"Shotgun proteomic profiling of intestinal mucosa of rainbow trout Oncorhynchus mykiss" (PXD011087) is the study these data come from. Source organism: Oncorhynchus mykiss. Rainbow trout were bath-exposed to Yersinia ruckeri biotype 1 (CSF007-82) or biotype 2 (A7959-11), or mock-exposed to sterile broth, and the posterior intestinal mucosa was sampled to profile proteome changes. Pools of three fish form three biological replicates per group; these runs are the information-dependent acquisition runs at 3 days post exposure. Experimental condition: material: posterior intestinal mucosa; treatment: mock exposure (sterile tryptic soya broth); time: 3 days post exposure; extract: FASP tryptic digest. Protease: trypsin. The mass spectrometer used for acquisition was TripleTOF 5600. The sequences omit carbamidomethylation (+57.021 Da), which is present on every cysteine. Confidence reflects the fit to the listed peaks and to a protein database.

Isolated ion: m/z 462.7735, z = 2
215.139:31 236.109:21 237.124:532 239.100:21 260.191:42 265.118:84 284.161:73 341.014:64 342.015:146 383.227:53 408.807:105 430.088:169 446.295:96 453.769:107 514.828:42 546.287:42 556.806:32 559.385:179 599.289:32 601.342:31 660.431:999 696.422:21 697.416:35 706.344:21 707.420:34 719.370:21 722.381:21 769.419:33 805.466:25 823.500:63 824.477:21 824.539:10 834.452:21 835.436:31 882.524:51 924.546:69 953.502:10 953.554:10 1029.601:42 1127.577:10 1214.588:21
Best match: TYTLSVIK (99%)
Error: -0.4 ppm
Share of listed intensity explained: 62%
Neutral mass: 923.532 Da
Residues whose order the peaks leave open: S5-K8
Fragment assignments:
m/z 660.43: y6+
m/z 237.12: a2+
m/z 559.39: y5+
m/z 453.77: parent-H2O++
m/z 446.30: y4+
m/z 265.12: b2+
m/z 924.55: parent+
m/z 823.50: y7+
m/z 215.14: y4-NH3++